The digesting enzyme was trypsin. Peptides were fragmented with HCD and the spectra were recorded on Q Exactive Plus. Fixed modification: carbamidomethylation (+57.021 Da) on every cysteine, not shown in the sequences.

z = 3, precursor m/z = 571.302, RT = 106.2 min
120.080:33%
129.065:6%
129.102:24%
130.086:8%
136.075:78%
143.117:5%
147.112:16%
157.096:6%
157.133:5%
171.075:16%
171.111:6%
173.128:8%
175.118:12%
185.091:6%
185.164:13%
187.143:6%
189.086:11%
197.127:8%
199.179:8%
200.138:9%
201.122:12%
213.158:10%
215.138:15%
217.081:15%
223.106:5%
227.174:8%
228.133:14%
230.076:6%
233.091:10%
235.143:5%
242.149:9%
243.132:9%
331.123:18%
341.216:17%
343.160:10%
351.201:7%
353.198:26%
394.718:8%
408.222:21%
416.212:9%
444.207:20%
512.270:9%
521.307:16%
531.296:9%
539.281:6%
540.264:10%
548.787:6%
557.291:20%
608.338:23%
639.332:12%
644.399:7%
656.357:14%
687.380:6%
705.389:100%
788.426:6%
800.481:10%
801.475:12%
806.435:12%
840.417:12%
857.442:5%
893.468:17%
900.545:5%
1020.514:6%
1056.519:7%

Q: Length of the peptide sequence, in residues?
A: A total of 16 residues.

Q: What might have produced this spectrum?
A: TDNLLVYSTPSLGGFK (99%)

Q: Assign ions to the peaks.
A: [(147.11, "y(1)"), (351.20, "y(3)"), (408.22, "y(4)"), (521.31, "y(5)"), (608.34, "y(6)"), (705.39, "y(7)"), (353.20, "y(7)(2+)"), (806.44, "y(8)"), (893.47, "y(9)"), (217.08, "b(2)"), (331.12, "b(3)"), (444.21, "b(4)"), (557.29, "b(5)"), (656.36, "b(6)"), (129.10, "y(1)-18"), (130.09, "y(1)-17"), (687.38, "y(7)-18"), (788.43, "y(8)-18"), (394.72, "y(8)-18(2+)"), (539.28, "b(5)-18"), (540.26, "b(5)-17"), (639.33, "b(6)-17"), (189.09, "a(2)"), (416.21, "a(4)"), (143.12, "int(LG-28)"), (157.10, "int(PS-28)"), (171.11, "int(LG)"), (173.13, "int(SL-28)"), (185.09, "int(PS)"), (185.16, "int(LV-28)"), (199.18, "int(LL-28)"), (200.14, "int(NL-28)"), (201.12, "int(SL)"), (213.16, "int(LV)"), (227.17, "int(LL)"), (228.13, "int(NL)"), (230.08, "int(DN)"), (341.22, "int(NLL)"), (343.16, "int(DNL)"), (120.08, "immonium F"), (136.08, "immonium Y")]

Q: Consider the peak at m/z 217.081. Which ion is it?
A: Peak at m/z 217.081, assigned b(2): the first 2 residues (TD), charge 1+.

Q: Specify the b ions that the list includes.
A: b2, b3, b4, b5 and b6.